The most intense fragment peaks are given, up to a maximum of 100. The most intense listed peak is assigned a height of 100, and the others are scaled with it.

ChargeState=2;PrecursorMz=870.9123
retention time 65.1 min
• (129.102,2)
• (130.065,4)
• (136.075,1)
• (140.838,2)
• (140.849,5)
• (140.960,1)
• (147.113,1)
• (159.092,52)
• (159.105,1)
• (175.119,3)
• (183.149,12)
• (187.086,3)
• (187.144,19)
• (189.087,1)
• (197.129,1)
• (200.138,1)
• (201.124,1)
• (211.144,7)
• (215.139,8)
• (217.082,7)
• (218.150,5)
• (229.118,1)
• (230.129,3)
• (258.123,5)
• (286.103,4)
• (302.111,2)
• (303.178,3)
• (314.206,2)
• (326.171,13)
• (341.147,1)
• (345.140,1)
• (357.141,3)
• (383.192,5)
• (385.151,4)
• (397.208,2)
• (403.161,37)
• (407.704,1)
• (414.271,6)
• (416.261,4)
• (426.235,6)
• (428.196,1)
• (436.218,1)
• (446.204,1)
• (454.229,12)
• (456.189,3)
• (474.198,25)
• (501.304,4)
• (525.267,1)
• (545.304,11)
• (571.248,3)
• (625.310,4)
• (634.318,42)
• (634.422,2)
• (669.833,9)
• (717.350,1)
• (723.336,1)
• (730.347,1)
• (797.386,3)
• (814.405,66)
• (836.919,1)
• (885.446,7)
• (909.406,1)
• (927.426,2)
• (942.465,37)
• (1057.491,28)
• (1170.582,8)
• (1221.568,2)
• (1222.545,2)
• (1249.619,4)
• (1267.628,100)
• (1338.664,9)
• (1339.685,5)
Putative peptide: TDWAPLDGAPGDELGAR
ID confidence: 99%
Lower-ranked matches: nothing close
Modified residues: none; Formula: C75H113N21O27; Calculated monoisotopic mass: 1739.8115 Da; From protein: Choline/carnitine/betaine transporter (Pden_3038, A1B6H7); Position in protein: 173-189; Organism: Paracoccus denitrificans; Precursor neutral mass: 1739.810 Da
Peak assignments:
| m/z | ion |
|---|---|
| 1267.63 | y13 |
| 814.41 | y8 |
| 159.09 | imm. W |
| 634.32 | y13 2+ |
| 942.47 | y10 |
| 403.16 | b3 |
| 1057.49 | y11 |
| 474.20 | b4 |
| 326.17 | internal PLD |
| 183.15 | internal PL-CO |
| 454.23 | internal PLDGA |
| 545.30 | y5 |
| 669.83 | y14 2+ |
| 1338.66 | y14 |
| 1170.58 | y12 |
| 211.14 | internal PL |
| 885.45 | y9 |
| 217.08 | b2 |
| 258.12 | internal WA |
| 383.19 | internal PLDG |
| 416.26 | y4 |
| 385.15 | b3-H2O |
| 625.31 | y13-H2O 2+ |
| 1249.62 | y13-H2O |
| 303.18 | y3 |
| 175.12 | y1 |
| 230.13 | internal WA-CO |
| 456.19 | b4-H2O |
| 571.25 | b5 |
| 797.39 | y8-NH3 |
| 397.21 | internal APLD |
| 927.43 | b9 |
| 302.11 | internal DW |
| 446.20 | a4 |
| 201.12 | internal LD-CO |
| 717.35 | y7 |
| 909.41 | b9-H2O |
| 407.70 | y8 2+ |
| 229.12 | internal LD |
| 189.09 | a2 |
| 341.15 | internal DGAP |

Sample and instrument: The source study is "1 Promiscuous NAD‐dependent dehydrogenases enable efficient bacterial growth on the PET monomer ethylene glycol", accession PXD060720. The sample was sourced from Paracoccus denitrificans SD1. Experimental condition: material: cells. The proteins underwent trypsin digestion. Instrument: Orbitrap Exploris 480, HCD.